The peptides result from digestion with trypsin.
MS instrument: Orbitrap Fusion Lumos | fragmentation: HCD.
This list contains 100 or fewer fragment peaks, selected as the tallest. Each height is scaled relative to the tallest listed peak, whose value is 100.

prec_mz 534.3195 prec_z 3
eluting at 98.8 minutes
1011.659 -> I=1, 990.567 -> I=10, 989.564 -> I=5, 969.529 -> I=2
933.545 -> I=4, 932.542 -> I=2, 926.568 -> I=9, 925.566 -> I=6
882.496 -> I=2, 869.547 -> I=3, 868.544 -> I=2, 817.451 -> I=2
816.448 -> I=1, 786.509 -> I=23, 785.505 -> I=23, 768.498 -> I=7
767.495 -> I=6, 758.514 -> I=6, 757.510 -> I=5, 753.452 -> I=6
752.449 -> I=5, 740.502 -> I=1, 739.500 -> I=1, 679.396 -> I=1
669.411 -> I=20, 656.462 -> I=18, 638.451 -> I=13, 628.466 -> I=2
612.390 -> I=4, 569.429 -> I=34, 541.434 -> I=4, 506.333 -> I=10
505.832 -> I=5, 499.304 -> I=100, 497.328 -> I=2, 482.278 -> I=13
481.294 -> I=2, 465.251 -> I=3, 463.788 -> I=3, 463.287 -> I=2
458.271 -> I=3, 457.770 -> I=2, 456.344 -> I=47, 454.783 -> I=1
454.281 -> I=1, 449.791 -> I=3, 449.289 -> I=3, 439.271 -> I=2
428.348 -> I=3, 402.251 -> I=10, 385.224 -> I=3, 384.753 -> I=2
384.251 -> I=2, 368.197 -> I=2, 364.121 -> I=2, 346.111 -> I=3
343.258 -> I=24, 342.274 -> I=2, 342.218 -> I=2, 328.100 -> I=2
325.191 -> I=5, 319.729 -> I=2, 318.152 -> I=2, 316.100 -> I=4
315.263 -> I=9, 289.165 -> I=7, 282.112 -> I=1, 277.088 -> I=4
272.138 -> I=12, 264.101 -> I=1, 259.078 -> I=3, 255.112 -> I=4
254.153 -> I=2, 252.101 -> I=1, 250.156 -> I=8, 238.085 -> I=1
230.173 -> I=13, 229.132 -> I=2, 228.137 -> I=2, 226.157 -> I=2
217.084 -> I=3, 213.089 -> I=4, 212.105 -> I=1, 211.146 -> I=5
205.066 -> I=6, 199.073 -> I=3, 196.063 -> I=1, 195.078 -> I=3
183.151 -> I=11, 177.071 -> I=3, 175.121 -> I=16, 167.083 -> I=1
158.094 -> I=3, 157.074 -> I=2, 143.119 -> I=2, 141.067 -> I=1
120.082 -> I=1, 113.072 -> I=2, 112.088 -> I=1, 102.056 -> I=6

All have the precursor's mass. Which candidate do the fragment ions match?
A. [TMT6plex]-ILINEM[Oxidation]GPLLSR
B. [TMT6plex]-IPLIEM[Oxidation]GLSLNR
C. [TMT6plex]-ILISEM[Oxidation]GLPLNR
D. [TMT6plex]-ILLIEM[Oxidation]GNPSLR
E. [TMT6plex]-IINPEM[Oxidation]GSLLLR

Option C. Series b and y, matched ions: 4 for A, 4 for B, 15 for C, 4 for D and 3 for E.

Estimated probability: 0.99
Identified fragments: 102.056 is immonium E | 112.088 is immonium R-NH3 | 158.094 is y1-NH3 | 175.121 is y1 | 177.071 is internal M[Oxidation]G-CO | 183.151 is internal LP-CO | 199.073 is internal SE-H2O | 205.066 is internal M[Oxidation]G | 211.146 is internal LP | 217.084 is internal SE | 228.137 is internal LN | 230.173 is cleaved tag | 250.156 is y4++ | 259.078 is internal EM[Oxidation]-H2O | 272.138 is y2-NH3 | 277.088 is internal EM[Oxidation] | 289.165 is y2 | 315.263 is a1 | 318.152 is internal M[Oxidation]GL | 325.191 is internal PLN | 343.258 is b1 | 346.111 is internal SEM[Oxidation]-H2O | 364.121 is internal SEM[Oxidation] | 385.224 is y3-NH3 | 402.251 is y3 | 428.348 is a2 | 456.344 is b2 | 481.294 is y4-H2O | 482.278 is y4-NH3 | 499.304 is y4 | 541.434 is a3 | 569.429 is b3 | 612.390 is y5 | 628.466 is a4 | 638.451 is b4-H2O | 656.462 is b4 | 669.411 is y6 | 752.449 is y7-CH4SO | 757.510 is a5 | 767.495 is b5-H2O | 785.505 is b5 | 816.448 is y7 | 868.544 is b6-CH4SO | 925.566 is b7-CH4SO | 932.542 is b6 | 989.564 is b7